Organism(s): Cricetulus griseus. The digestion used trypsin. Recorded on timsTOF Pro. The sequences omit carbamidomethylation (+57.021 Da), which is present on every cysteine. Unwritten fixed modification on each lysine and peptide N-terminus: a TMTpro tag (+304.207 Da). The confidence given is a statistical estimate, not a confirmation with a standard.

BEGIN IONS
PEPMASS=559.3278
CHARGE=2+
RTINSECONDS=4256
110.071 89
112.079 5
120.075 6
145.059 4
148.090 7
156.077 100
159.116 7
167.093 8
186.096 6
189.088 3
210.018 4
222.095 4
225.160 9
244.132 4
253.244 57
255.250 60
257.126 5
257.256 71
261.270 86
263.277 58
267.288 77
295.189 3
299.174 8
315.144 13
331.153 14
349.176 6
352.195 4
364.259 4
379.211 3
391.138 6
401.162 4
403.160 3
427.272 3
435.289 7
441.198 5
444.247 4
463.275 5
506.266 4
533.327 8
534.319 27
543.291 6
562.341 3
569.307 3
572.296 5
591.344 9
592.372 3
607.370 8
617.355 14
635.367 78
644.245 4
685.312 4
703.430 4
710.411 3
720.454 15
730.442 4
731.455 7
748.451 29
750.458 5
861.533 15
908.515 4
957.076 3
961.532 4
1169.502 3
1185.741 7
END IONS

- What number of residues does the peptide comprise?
  It contains 8 residues.

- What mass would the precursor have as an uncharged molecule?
  Neutral mass: 1116.641 Da; formula: (m/z − 1.00728) × 2.

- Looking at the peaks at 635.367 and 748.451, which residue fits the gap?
  Gap 113.084: leucine or isoleucine (L/I), residue mass 113.084.

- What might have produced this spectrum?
  SAATLITH
Reliability: 99%
Alternatives: none

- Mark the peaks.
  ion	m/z
Imm-H	110.071
y1	156.077
y2	257.126
y3-H2O	352.195
a2	435.289
b3	534.319
a4	607.370
b4-H2O	617.355
b4	635.367
a5	720.454
b5-H2O	730.442
b5	748.451
b6	861.533